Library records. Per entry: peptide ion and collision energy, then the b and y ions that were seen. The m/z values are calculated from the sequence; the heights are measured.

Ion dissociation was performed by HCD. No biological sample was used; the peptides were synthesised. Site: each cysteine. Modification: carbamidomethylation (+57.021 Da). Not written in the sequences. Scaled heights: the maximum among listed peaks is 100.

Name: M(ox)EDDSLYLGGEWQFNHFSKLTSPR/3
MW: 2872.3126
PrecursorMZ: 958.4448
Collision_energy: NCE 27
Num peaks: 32
272.172 5 y2
277.085 21 b2
359.204 5 y3
392.112 14 b3
394.735 2 y7²⁺
460.251 5 y4
507.139 17 b4
573.336 5 y5
593.820 5 y10²⁺
594.171 12 b5
667.354 4 y11²⁺
701.430 2 y6
707.255 7 b6
731.383 8 y12²⁺
788.462 6 y7
824.423 14 y13²⁺
870.319 8 b7
888.944 6 y14²⁺
917.455 25 y15²⁺
935.531 7 y8
945.966 100 y16²⁺
983.403 3 b8
1002.508 65 y17²⁺
1072.590 4 y9
1084.040 76 y18²⁺
1140.582 22 y19²⁺
1184.098 17 y20²⁺
1186.633 4 y10
1241.611 15 y21²⁺
1299.125 25 y22²⁺
1333.701 6 y11
1363.646 4 y23²⁺

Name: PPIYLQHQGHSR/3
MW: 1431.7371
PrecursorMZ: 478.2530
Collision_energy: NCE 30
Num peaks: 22
175.119 25 y1
195.113 5 b2
228.619 4 y4²⁺
262.151 12 y2
292.649 4 y5²⁺
308.197 6 b3
361.178 25 y6²⁺
399.210 13 y3
425.207 12 y7²⁺
456.231 87 y4
471.260 14 b4
481.749 18 y8²⁺
489.264 13 b8²⁺
563.281 100 y9²⁺
584.290 59 y5
619.823 40 y10²⁺
668.349 98 y11²⁺
712.403 32 b6
721.349 53 y6
849.407 29 y7
962.492 21 y8
1125.555 19 y9

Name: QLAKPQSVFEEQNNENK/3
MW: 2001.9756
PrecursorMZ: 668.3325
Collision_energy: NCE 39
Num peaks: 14
147.113 100 y1
242.150 36 b2
261.156 93 y2
313.187 26 b3
390.198 20 y3
504.241 51 y4
618.284 69 y5
746.343 18 y6
852.494 15 b8
875.385 49 y7
881.424 12 y15²⁺
1004.428 43 y8
1128.605 12 b10
1151.496 43 y9

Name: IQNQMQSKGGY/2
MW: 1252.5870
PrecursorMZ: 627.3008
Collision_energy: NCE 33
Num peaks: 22
182.081 31 y1
239.103 10 y2
242.150 100 b2
296.124 7 y3
356.193 18 b3
424.219 54 y4
449.708 2 y8²⁺
484.251 14 b4
506.729 3 y9²⁺
511.251 88 y5
536.764 2 b10²⁺
570.759 6 y10²⁺
615.292 7 b5
639.310 41 y6
743.350 2 b6
770.350 59 y7
830.383 2 b7
898.409 14 y8
1012.452 82 y9
1015.499 2 b9
1072.520 3 b10
1140.510 6 y10

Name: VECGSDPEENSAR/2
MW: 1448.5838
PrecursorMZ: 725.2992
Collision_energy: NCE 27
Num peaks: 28
175.119 3 y1
229.118 25 b2
246.156 2 y2
333.188 5 y3
389.149 19 b3
401.688 7 y7²⁺
446.170 4 b4
447.231 10 y4
459.202 1 y8²⁺
502.718 1 y9²⁺
531.228 1 y10²⁺
533.202 3 b5
576.274 9 y5
611.244 88 y11²⁺
648.229 16 b6
675.765 9 y12²⁺
705.316 4 y6
802.369 100 y7
874.325 2 b8
917.396 22 y8
1003.367 1 b9
1004.428 15 y9
1061.449 38 y10
1117.410 1 b10
1204.442 4 b11
1221.480 29 y11
1275.479 1 b12
1350.523 1 y12

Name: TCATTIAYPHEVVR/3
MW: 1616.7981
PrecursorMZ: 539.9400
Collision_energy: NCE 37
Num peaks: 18
175.119 9 y1
262.086 22 b2
274.187 3 y2
320.182 25 y5²⁺
333.123 7 b3
368.709 32 y6²⁺
373.256 10 y3
434.170 2 b4
450.240 5 y7²⁺
485.759 4 y8²⁺
502.298 16 y4
542.301 4 y9²⁺
639.357 16 y5
736.410 100 y6
899.473 31 y7
970.510 46 y8
1083.595 12 y9
1184.642 4 y10

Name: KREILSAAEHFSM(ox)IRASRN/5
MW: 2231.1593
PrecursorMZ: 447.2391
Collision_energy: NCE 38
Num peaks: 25
133.061 20 y1
207.627 18 b3²⁺
264.169 10 b4²⁺
285.203 12 b2
289.162 8 y2
302.170 5 y5²⁺
358.712 12 y6²⁺
376.194 15 y3
379.212 8 b10³⁺
399.745 11 b7²⁺
412.208 54 y10³⁺
414.246 56 b3
447.231 84 y4
455.223 7 y11³⁺
475.745 56 y8²⁺
478.902 26 y12³⁺
502.581 16 y13³⁺
506.257 5 b13³⁺
527.330 42 b4
531.591 13 y14³⁺
549.280 100 y9²⁺
569.286 9 y15³⁺
617.809 41 y10²⁺
682.330 22 y11²⁺
717.849 18 y12²⁺

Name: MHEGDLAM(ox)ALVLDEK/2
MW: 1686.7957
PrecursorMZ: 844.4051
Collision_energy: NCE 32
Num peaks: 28
147.113 15 y1
269.107 100 b2
276.155 23 y2
391.182 20 y3
398.149 37 b3
451.181 7 b8²⁺
455.171 4 b4
486.699 5 b9²⁺
504.266 28 y4
543.241 2 b10²⁺
570.198 14 b5
603.335 17 y5
683.282 10 b6
716.419 9 y6
754.319 10 b7
778.885 18 y14²⁺
787.456 8 y7
901.354 6 b8
934.491 6 y8
972.391 15 b9
1005.529 7 y9
1085.475 10 b10
1118.613 5 y10
1184.544 11 b11
1233.640 2 y11
1290.661 10 y12
1297.628 2 b12
1419.704 12 y13